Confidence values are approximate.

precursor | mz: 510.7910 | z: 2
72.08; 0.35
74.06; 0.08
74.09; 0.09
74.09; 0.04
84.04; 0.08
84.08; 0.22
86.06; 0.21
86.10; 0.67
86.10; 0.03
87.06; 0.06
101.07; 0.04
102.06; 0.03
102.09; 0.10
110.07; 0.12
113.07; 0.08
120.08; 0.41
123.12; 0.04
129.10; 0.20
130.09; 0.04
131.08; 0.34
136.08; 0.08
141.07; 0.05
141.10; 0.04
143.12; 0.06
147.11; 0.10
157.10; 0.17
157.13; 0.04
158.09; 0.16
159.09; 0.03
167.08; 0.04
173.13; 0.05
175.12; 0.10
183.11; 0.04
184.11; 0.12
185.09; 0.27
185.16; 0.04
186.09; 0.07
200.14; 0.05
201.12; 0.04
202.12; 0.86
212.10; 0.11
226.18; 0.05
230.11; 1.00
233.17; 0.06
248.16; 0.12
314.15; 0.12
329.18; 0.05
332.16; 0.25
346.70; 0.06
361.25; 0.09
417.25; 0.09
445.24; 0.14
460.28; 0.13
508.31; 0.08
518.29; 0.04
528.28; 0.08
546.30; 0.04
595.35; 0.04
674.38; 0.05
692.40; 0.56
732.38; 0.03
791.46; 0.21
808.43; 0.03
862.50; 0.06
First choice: [Carbamidomethyl]-TAVPSFLTK (0.80)
Fragment assignments: y1 = 147.11; y2 = 248.16; y3 = 361.25; y4 = 508.31; y5 = 595.35; y6 = 692.40; y6++ = 346.70; y7 = 791.46; y8 = 862.50; b2 = 230.11; b3 = 329.18; y1-H2O = 129.10; y1-NH3 = 130.09; y6-H2O = 674.38; b2-H2O = 212.10; a1 = 131.08; a2 = 202.12; int. PS-CO = 157.10; int. PS-H2O = 167.08; int. PS = 185.09; int. PSF-H2O = 314.15; int. PSF = 332.16; int. PSFL = 445.24; int. PSFLT = 546.30; imm V = 72.08; imm T = 74.06; imm K-NH3 = 84.08; imm L/I = 86.10; imm F = 120.08

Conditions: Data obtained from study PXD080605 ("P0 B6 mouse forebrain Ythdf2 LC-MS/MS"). Species: Mus musculus. The protease used was trypsin. Fragmentation was carried out by HCD, with Q Exactive Plus as the instrument.